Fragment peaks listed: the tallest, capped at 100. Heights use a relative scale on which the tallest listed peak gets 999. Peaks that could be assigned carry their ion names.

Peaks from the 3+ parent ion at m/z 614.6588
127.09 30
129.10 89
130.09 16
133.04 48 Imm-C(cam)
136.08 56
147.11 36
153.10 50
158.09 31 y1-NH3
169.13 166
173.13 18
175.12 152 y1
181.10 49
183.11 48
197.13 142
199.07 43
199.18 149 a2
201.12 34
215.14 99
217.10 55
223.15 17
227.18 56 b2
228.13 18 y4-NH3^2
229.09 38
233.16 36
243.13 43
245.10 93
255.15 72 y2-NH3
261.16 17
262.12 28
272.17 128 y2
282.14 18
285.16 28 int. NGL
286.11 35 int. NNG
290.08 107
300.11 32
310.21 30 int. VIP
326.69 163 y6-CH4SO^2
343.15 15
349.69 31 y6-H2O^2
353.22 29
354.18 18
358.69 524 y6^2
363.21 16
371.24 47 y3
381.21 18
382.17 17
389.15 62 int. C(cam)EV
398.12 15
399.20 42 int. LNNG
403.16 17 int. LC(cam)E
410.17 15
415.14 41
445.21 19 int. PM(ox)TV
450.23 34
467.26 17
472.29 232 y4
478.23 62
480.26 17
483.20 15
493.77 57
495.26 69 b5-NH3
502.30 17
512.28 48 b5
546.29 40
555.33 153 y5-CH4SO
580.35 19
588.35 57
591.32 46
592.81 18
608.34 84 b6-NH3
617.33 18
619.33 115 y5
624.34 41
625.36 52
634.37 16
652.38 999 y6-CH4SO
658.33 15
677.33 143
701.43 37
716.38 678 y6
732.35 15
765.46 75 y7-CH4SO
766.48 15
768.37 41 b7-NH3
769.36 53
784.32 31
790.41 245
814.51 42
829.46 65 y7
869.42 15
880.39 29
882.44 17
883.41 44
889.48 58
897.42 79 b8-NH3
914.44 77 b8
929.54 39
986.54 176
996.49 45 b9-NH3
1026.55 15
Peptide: LLNNGLC(cam)EVIPM(ox)TVPR (0.99)
Monoisotopic mass: 1840.9539 Da | Matched intensity: 59% | Bonds covered: 10 of 15 | From protein: Coronin (DPMN_178952, A0A9D4EDQ1) | Protein positions: 337-352 | Species: Dreissena polymorpha

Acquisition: Origin (species): Dreissena polymorpha. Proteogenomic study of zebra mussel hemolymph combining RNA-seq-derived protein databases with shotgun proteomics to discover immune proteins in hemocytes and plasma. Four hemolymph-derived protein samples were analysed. The digestion used trypsin. Source instrument: Q Exactive.